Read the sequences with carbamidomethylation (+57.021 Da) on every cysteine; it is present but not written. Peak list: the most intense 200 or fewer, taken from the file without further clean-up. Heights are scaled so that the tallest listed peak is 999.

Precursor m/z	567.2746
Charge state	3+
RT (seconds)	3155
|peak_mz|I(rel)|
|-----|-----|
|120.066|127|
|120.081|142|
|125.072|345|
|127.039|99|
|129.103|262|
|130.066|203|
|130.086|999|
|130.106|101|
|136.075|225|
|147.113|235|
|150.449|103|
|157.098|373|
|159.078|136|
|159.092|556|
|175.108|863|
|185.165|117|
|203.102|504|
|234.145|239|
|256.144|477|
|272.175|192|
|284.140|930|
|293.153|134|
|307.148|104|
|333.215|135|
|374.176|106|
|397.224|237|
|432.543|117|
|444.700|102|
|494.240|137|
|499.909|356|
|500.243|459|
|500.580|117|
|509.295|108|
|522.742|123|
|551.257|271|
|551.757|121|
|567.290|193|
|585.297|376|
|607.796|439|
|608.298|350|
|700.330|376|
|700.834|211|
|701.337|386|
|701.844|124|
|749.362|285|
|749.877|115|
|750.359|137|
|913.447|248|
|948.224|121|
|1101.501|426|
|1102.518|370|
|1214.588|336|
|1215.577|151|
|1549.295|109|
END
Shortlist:
- TTPWLGMNVDHDVSK (prob. 0.99)
Mods: none
Molecular formula: C74H114N20O24S
Theoretical neutral mass: 1698.8036 Da
Share of listed intensity explained: 67%
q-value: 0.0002
From protein: DNA, SC005 (AO090005000386, Q2USK9)
Location: 127-141
Measured neutral mass: 1698.802 Da
Order not fixed by the main ion series: P3-W4, N8-V9, H11-D12
Marked peaks: y1-H2O (129.103), y1-NH3 (130.086), y1 (147.113), imm. W (159.092), a2 (175.108), b2 (203.102), y2 (234.145), int(PW-CO) (256.144), int(PW) (284.140), y5²⁺ (293.153), y3 (333.215), int(PWL) (397.224), y13³⁺ (499.909), y13³⁺+i (500.243), y13³⁺+2i (500.580), y9²⁺ (522.742), y10²⁺ (551.257), y10²⁺+i (551.757), y5 (585.297), y11²⁺ (607.796), y11²⁺+i (608.298), y6 (700.330), y13²⁺ (749.362), y8 (913.447), y10 (1101.501), y11 (1214.588)

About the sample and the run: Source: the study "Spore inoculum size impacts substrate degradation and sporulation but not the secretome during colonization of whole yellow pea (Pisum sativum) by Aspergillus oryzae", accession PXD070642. Species in the dataset: Lathyrus oleraceus and Aspergillus oryzae RIB40. Experimental condition: material: aqueous extract of colonized pea; time: 7 days; medium: whole yellow pea (solid-state fermentation). Digestion protease: trypsin. The instrument used was Orbitrap Exploris 480.